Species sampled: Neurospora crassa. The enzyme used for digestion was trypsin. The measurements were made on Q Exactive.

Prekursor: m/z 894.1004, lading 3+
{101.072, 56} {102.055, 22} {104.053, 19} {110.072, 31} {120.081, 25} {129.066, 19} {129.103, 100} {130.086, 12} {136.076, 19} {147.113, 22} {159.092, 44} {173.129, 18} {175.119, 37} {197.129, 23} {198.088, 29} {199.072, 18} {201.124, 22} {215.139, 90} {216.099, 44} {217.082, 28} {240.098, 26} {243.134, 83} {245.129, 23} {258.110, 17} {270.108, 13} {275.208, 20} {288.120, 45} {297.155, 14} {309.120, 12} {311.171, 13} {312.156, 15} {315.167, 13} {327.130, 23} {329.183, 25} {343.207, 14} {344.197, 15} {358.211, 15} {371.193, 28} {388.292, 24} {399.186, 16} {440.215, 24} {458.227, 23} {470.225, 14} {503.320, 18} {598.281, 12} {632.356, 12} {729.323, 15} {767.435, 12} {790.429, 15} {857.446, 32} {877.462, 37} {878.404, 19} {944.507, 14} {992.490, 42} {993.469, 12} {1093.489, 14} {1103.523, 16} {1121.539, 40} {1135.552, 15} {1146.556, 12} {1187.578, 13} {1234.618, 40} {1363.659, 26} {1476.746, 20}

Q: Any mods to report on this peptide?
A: Nope.

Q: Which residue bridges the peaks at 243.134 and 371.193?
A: Delta = 128.059; match: glutamine (Q) (residue mass 128.059).

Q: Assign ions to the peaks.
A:
147.113,y1
275.208,y2
388.292,y3
503.320,y4
632.356,y5
790.429,y7
877.462,y8
992.490,y9
1121.539,y10
1234.618,y11
1363.659,y12
1476.746,y13
243.134,b2
371.193,b3
458.227,b4
129.103,y1-H2O
130.086,y1-NH3
1103.523,y10-H2O
1146.556,y21-H2O++
440.215,b4-H2O
215.139,a2
270.108,SEA-H2O internal
288.120,SEA internal
311.171,QSL-H2O internal
329.183,QSL internal
101.072,imm. Q
102.055,imm. E
104.053,imm. M

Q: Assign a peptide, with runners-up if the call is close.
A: IEQSLSEAMSQLEIEDSSAEDLKK (0.99)

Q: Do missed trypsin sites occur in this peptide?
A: Yes, 1; the enzyme did not cut after K23.

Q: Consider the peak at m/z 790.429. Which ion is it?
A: Ion y7 is the peak at m/z 790.429: the last 7 residues (SAEDLKK), charge 1+.

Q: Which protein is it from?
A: non-chaperonin molecular chaperone ATPase (hsp70-2, Q7RW06), residues 546 to 569.

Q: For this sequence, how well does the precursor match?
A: Theoretical m/z = 894.1005, thus error = -0.1 ppm.